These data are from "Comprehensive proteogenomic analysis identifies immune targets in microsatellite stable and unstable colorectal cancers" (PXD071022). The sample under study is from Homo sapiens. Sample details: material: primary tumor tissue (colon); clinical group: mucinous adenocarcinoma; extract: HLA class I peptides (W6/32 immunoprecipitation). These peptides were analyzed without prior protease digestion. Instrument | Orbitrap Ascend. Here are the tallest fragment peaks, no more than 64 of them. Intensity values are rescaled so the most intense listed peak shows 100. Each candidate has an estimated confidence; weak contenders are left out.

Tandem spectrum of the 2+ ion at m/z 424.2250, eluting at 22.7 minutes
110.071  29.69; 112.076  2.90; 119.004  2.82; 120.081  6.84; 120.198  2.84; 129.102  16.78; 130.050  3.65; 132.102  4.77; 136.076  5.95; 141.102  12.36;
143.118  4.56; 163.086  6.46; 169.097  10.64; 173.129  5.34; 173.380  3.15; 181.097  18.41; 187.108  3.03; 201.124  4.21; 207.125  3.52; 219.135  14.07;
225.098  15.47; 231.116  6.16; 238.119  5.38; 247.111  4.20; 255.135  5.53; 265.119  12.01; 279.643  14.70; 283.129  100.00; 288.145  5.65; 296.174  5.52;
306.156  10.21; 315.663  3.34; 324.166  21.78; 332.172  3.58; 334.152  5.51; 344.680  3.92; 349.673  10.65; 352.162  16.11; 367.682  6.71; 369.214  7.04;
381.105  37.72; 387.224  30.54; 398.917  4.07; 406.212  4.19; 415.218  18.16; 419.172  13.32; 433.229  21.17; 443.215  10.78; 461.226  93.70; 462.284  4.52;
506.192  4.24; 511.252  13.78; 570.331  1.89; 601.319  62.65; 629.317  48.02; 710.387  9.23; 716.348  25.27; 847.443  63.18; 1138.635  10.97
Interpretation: HSVHPASL (confidence 0.99)
Modified residues: none
Calculated monoisotopic mass: 846.4348 Da
Error: +0.8 ppm
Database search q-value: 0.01
Protein's organism: Homo sapiens
Observed mass: 846.435 Da
Order not fixed by the main ion series: none
Labelled peaks: b4 = 461.23, p = 847.44, a6 = 601.32, b6 = 629.32, y4 = 387.22, imm(H) = 110.07, b7 = 716.35, b3 = 324.17, a4 = 433.23, p-18^2 = 415.22, b2 = 225.10, b5^2 = 279.64, y2 = 219.14, internal PA-28 = 141.10, b4-18 = 443.22, b7-18^2 = 349.67, internal PA = 169.10, b3-18 = 306.16, y7 = 710.39, y4-18 = 369.21, b4^2 = 231.12, a3 = 296.17, y1 = 132.10, y2-18 = 201.12, internal SV = 187.11